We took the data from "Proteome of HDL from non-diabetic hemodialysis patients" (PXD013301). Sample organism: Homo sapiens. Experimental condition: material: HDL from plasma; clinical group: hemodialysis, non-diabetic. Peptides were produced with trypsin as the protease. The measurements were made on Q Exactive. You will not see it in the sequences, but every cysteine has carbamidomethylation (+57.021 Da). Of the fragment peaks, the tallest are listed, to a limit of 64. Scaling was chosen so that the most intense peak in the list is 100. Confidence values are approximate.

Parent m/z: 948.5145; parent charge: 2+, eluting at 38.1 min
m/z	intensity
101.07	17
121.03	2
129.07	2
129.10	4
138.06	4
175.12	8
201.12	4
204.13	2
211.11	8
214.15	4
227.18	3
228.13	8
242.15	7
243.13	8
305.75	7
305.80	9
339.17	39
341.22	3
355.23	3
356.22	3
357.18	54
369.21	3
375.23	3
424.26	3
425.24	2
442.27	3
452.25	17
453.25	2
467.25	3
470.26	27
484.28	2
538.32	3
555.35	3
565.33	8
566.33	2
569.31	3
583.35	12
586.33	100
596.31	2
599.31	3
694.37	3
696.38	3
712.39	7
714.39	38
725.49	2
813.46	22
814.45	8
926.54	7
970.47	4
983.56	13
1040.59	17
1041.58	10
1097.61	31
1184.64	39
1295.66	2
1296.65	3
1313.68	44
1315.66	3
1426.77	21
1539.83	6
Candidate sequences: {"QLVEIEKVVLHPNYSQ": "likely, 75%"}
Measured neutral mass: 1895.014 Da
Labelled peaks:
101.07	17	a1
121.03	2	unknown
129.07	2	y1-H2O
129.10	4	unknown
138.06	4	unknown
175.12	8	unknown
201.12	4	unknown
204.13	2	unknown
211.11	8	unknown
214.15	4	a2
227.18	3	unknown
228.13	8	unknown
242.15	7	b2
243.13	8	unknown
305.75	7	unknown
305.80	9	unknown
339.17	39	unknown
341.22	3	b3
355.23	3	unknown
356.22	3	unknown
357.18	54	unknown
369.21	3	unknown
375.23	3	unknown
424.26	3	unknown
425.24	2	unknown
442.27	3	a4
452.25	17	b4-H2O
453.25	2	unknown
467.25	3	unknown
470.26	27	b4
484.28	2	unknown
538.32	3	unknown
555.35	3	a5
565.33	8	b5-H2O
566.33	2	unknown
569.31	3	unknown
583.35	12	b5
586.33	100	unknown
596.31	2	unknown
599.31	3	unknown
694.37	3	b6-H2O
696.38	3	unknown
712.39	7	b6
714.39	38	unknown
725.49	2	unknown
813.46	22	unknown
814.45	8	unknown
926.54	7	unknown
970.47	4	unknown
983.56	13	unknown
1040.59	17	unknown
1041.58	10	unknown
1097.61	31	unknown
1184.64	39	y10
1295.66	2	unknown
1296.65	3	y11-NH3
1313.68	44	y11
1315.66	3	unknown
1426.77	21	y12
1539.83	6	unknown